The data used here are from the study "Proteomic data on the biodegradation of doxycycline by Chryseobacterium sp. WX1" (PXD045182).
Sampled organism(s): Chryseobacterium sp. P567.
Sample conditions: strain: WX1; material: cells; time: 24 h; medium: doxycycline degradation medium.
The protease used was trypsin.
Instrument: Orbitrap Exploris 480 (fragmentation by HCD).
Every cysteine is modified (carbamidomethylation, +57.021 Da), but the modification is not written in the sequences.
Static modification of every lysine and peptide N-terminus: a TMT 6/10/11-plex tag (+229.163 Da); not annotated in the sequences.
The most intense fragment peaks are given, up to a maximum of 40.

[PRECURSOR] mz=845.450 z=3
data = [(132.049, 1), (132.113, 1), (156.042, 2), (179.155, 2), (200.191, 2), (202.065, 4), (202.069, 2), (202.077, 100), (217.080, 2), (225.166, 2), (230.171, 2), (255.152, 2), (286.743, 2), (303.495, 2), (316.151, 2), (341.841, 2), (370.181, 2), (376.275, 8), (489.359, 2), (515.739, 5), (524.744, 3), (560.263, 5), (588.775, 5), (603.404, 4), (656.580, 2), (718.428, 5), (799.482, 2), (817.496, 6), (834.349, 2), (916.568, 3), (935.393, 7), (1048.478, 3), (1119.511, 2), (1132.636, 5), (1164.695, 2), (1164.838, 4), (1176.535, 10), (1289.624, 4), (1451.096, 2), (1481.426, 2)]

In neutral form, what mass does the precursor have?
2533.328 Da, i.e. (m/z − 1.00728) × 3.

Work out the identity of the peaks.
230.171: tag ion
316.151: int. SEV
376.275: y1
489.359: y2
603.404: y3
718.428: y4
799.482: y5-H2O
817.496: y5
834.349: b5
916.568: y6
935.393: b6
1048.478: b7
1119.511: b8
1132.636: y8
1176.535: b9
1289.624: b10

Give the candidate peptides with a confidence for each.
* ENDMDTIAGLISEVVDNIK | firm

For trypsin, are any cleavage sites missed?
No site was missed.